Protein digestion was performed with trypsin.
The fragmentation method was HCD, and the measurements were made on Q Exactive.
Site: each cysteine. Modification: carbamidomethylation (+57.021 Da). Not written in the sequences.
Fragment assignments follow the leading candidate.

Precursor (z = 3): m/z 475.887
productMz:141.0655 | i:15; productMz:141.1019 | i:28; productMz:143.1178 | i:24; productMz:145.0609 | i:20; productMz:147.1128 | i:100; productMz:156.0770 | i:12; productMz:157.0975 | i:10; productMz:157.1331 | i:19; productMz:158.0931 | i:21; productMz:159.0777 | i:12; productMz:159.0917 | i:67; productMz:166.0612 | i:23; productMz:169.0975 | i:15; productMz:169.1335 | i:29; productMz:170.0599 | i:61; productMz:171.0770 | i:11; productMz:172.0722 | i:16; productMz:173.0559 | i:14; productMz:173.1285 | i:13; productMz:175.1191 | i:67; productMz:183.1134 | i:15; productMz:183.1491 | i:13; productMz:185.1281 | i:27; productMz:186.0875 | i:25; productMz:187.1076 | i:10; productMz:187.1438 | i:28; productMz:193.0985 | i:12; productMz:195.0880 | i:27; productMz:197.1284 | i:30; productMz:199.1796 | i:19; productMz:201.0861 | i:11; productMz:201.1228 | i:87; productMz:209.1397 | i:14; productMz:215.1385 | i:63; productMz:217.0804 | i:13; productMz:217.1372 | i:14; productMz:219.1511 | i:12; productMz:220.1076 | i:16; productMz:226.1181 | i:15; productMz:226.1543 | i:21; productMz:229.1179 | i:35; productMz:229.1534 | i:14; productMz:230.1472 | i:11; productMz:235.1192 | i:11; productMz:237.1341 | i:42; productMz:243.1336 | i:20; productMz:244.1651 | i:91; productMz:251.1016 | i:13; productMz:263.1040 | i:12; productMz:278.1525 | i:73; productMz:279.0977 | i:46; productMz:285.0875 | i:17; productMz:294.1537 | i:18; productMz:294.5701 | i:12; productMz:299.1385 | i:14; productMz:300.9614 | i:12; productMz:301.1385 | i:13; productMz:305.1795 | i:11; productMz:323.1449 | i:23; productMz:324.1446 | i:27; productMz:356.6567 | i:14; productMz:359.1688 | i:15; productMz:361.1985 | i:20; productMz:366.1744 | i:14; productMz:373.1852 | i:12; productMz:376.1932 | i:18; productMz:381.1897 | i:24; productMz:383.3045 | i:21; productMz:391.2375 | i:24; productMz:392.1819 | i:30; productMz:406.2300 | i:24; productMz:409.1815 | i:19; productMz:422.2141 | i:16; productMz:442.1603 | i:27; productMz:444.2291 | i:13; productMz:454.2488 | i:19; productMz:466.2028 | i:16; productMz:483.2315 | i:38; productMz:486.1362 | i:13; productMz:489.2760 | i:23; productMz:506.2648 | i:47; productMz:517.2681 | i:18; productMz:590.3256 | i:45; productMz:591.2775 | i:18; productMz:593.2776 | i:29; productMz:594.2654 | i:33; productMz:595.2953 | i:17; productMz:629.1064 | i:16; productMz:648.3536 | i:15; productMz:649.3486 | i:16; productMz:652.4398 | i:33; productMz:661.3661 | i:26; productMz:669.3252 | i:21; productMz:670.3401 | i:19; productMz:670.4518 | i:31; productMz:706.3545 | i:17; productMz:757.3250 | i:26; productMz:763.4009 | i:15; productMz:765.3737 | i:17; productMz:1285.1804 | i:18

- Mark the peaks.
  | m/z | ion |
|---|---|
| 147.1128 | y1 |
| 278.1525 | y2 |
| 391.2375 | y3 |
| 506.2648 | y4 |
| 669.3252 | y5 |
| 173.0559 | b2 |
| 409.1815 | b4 |
| 466.2028 | b5 |
| 594.2654 | b6 |
| 757.3250 | b7 |
| 145.0609 | a2 |
| 381.1897 | a4 |

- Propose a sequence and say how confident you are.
  GDVHGQYYDLMK (prob. 99%)

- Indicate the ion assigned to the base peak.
  The signal at m/z 147.1128 corresponds to y1, namely the last residue (K), charge 1+.